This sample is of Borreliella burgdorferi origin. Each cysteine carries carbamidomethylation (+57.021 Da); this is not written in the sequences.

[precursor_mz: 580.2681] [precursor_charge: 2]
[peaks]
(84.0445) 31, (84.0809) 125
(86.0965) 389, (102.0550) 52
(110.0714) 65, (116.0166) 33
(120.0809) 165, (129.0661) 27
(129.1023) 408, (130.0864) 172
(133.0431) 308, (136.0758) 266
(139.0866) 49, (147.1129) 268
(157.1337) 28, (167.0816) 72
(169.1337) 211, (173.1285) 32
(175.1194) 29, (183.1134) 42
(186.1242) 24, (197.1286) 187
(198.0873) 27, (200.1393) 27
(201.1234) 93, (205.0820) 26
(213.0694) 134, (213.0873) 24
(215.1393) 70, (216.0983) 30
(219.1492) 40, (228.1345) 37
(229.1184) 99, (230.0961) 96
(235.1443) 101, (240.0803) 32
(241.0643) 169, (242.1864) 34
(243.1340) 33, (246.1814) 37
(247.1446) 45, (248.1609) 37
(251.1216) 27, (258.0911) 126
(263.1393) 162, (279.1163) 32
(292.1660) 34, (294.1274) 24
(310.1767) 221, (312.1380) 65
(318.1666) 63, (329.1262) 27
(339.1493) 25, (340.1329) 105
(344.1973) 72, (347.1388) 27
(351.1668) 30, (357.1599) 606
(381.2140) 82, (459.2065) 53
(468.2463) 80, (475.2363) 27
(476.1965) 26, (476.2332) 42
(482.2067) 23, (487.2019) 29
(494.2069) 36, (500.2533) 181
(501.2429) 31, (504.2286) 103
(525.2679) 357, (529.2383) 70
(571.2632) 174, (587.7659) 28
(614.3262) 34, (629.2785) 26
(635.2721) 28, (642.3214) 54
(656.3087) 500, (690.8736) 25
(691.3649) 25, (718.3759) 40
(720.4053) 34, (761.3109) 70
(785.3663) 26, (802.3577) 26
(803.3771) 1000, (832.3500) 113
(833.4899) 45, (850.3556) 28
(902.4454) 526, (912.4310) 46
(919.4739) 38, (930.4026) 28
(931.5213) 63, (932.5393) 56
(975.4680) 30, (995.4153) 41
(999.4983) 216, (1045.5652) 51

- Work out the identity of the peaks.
  * 147.1129 = y1 +K
* 310.1767 = y2 +Y
* 381.2140 = y3 +A
* 468.2463 = y4 +S
* 525.2679 = y5 +G
* 263.1393 = y5++
* 656.3087 = y6 +M
* 803.3771 = y7 +F
* 902.4454 = y8 +V
* 999.4983 = y9 +P
* 500.2533 = y9++
* 258.0911 = b2 +CP
* 357.1599 = b3 +V
* 504.2286 = b4 +F
* 635.2721 = b5 +M
* 850.3556 = b8 +GSA
* 129.1023 = y1-H2O
* 130.0864 = y1-NH3
* 292.1660 = y2-H2O
* 785.3663 = y7-H2O
* 240.0803 = b2-H2O
* 339.1493 = b3-H2O
* 761.3109 = b7-H2O
* 832.3500 = b8-H2O
* 995.4153 = b9-H2O
* 133.0431 = a1
* 230.0961 = a2
* 476.2332 = a4
* 571.2632 = precursor-H2O++
* 169.1337 = internal PV-CO
* 197.1286 = internal PV
* 198.0873 = internal GSA-H2O
* 216.0983 = internal GSA
* 219.1492 = internal VF-CO
* 247.1446 = internal VF
* 251.1216 = internal FM-CO
* 279.1163 = internal FM
* 344.1973 = internal PVF
* 347.1388 = internal MGSA
* 475.2363 = internal PVFM
* 84.0809 = immonium K-NH3
* 120.0809 = immonium F
* 136.0758 = immonium Y

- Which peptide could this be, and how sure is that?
  CPVFMGSAYK
Conf.: near certain

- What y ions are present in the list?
  y1, y2, y3, y4, y5, y6, y7, y8 and y9.

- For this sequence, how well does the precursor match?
  Theory gives m/z 580.2674; the error is then +1.3 ppm.